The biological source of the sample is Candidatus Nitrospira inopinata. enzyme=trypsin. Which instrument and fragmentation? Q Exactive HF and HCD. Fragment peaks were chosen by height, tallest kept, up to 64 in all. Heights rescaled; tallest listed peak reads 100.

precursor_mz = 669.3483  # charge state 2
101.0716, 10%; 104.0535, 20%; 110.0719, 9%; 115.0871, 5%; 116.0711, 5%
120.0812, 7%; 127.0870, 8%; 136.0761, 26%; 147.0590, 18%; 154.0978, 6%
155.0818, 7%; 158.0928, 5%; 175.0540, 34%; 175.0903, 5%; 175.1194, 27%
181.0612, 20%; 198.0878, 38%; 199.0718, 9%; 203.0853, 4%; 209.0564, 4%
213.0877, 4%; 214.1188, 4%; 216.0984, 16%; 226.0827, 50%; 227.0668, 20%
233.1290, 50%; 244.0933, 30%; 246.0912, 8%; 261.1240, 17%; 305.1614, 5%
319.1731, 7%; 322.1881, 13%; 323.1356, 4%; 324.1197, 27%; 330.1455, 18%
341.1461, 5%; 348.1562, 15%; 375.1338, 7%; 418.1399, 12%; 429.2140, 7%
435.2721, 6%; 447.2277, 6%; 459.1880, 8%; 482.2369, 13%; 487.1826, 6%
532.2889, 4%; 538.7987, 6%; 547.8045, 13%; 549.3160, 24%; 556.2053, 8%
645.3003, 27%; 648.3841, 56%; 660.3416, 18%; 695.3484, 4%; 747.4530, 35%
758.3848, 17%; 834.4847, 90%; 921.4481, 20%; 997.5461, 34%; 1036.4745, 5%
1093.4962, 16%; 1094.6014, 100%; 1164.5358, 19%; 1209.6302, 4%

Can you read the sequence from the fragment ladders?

Given a precursor m/z of 669.3483 and a charge of 2+, the neutral mass equals 1336.682 Da.

With water plus a proton (19.018) as the starting point, the y ladder from the C-terminus reads:
y1 175.1194: +156.1016 = R
y2 322.1881: +147.0687 = F
y3 435.2721: +113.0840 = L/I
y4 549.3160: +114.0439 = N
y5 648.3841: +99.0681 = V
y6 747.4530: +99.0689 = V
y7 834.4847: +87.0317 = S
y8 997.5461: +163.0614 = Y
y9 1094.6014: +97.0553 = P
y10 1209.6302: +115.0288 = D
Subtracting the last y ion from MH+: 128.06 = Q

For the b series, read from the N-terminus and start from a proton (1.007):
b2 244.0933: +243.0860 = possibly D + Q, or E + N, or G + W (order not shown)
b3 341.1461: +97.0528 = P

The spectrum matches QDPYSVVNIFR, whose calculated mass is 1336.678 Da. The steps do not tell L from I, so the letters chosen there are not shown by the ladders.

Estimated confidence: 99%
Labelled peaks: 101.0716 [a1], 120.0812 [imm F], 136.0761 [imm Y], 158.0928 [y1-NH3], 175.1194 [y1], 213.0877 [internal-DP], 214.1188 [internal-VN], 216.0984 [a2], 226.0827 [b2-H2O], 227.0668 [b2-NH3], 233.1290 [internal-PY-CO], 244.0933 [b2], 261.1240 [internal-PY], 305.1614 [y2-NH3], 322.1881 [y2], 323.1356 [b3-H2O], 324.1197 [b3-NH3], 330.1455 [internal-PYS-H2O], 341.1461 [b3], 348.1562 [internal-PYS], 435.2721 [y3], 447.2277 [internal-PYSV], 487.1826 [b4-NH3], 532.2889 [y4-NH3], 538.7987 [y9-H2O++], 547.8045 [y9++], 549.3160 [y4], 648.3841 [y5], 660.3416 [precursor-H2O++], 747.4530 [y6], 834.4847 [y7], 997.5461 [y8], 1094.6014 [y9], 1209.6302 [y10]